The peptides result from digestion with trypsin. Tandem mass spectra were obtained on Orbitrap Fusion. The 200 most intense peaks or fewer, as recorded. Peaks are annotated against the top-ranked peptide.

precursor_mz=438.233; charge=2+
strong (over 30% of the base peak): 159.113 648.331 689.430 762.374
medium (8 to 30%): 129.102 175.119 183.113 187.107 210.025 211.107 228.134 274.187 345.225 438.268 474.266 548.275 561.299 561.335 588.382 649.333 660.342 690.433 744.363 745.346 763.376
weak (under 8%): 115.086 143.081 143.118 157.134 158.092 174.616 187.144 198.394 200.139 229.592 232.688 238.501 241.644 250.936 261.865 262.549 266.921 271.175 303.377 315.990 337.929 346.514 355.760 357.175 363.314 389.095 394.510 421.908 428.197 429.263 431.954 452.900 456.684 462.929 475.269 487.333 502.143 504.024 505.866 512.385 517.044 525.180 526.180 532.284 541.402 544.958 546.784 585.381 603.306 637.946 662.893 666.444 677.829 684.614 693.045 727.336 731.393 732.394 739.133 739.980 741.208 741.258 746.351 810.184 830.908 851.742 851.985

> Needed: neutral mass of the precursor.
From (m/z − 1.00728) × 2 we get 874.451 Da.

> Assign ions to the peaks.
- y6, 648.331
- y7, 762.374
- y6 isotope, 649.333
- y3, 345.225
- y5, 561.299
- y7-NH3, 745.346
- b2-NH3, 211.107
- y7 isotope, 763.376
- y4, 474.266
- b2, 228.134
- y1, 175.119
- y7-H2O, 744.363
- y1-NH3, 158.092
- y7-NH3 isotope, 746.351
- y4 isotope, 475.269
- a2, 200.139
- y2-NH3, 271.175

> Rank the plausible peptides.
* LNSSEGIR (99%)

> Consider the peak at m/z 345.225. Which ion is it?
m/z 345.225 = y3; the last 3 residues (GIR), charge 1+.

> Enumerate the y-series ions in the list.
y1, y3, y4, y5, y6 and y7.

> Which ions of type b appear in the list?
b2.

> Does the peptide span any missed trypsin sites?
None were missed.